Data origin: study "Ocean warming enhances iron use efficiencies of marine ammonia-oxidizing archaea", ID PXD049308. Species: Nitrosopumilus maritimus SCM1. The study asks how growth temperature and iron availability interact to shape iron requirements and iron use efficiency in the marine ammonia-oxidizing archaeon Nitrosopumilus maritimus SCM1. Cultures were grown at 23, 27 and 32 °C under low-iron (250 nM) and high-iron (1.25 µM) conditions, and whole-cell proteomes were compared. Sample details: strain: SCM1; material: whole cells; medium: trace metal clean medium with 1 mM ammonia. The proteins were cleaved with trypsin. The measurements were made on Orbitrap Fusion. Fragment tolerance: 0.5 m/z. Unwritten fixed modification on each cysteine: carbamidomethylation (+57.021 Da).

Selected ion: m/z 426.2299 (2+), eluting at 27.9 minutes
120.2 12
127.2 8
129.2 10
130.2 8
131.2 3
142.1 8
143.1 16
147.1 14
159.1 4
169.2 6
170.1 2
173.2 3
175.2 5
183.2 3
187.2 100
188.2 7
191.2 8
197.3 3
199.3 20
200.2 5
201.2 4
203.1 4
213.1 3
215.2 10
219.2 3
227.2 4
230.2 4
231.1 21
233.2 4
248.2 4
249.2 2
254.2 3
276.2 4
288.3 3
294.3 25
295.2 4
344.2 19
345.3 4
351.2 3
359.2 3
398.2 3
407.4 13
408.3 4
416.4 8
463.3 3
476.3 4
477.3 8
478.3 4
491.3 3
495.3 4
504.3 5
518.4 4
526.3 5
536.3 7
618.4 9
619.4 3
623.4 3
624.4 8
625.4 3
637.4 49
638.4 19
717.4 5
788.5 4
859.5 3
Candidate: DVTELFK - very strong, 99%
Monoisotopic mass: 850.4436 Da | Mass error: +1.9 ppm | Matched intensity: 50% | Backbone bonds with an ion: 5 of 6 | Protein: Glutamyl-tRNA(Gln) amidotransferase subunit E (gatE, A9A138) | Position in protein: 284-290 | Species: Nitrosopumilus maritimus | Observed mass: 850.445 Da
Peak identities: 187.2 a2, 637.4 y5, 294.3 y2, 638.4 y5 iso1, 147.1 y1, 407.4 y3, 120.2 F immonium, 129.2 y1-H2O, 215.2 b2, 536.3 y4, 408.3 y3 iso1, 518.4 y4-H2O, 276.2 y2-H2O, 288.3 a3